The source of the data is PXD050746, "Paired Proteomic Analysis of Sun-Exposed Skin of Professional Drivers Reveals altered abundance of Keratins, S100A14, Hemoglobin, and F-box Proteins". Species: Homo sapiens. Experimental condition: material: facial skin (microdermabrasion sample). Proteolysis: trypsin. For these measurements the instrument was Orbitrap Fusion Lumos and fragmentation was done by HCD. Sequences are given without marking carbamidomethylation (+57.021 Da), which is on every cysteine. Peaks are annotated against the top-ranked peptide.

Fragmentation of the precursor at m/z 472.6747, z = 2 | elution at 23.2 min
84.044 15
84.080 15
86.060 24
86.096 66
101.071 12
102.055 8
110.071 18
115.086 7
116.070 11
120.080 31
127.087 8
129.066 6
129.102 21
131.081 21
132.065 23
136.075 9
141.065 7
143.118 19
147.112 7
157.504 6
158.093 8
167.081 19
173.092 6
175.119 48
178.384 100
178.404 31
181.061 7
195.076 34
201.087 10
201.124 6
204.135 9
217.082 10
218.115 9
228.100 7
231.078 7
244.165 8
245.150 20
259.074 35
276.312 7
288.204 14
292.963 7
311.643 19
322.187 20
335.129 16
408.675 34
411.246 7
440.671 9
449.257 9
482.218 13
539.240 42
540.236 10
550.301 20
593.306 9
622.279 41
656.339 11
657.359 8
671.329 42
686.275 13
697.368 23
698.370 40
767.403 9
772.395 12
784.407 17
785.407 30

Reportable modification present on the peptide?
Yes, specifically cyclisation to pyroglutamate on the N-terminus, oxidation on M2 and oxidation on M3.

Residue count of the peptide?
Its length is 7 residues.

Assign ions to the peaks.
175.119 (y1), 322.187 (y2), 482.218 (y3), 539.240 (y4), 686.275 (y5), 259.074 (b2), 158.093 (y1-NH3), 622.279 (y5-CH4SO), 335.129 (y5-NH3(2+)), 195.076 (b2-CH4SO), 84.044 (a1), 231.078 (a2), 101.071 (imm. Q), 120.080 (imm. F)

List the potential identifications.
(pyro)-QM(ox)M(ox)GCFR
Reliability: high, 99%

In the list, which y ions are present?
y1, y2, y3, y4 and y5.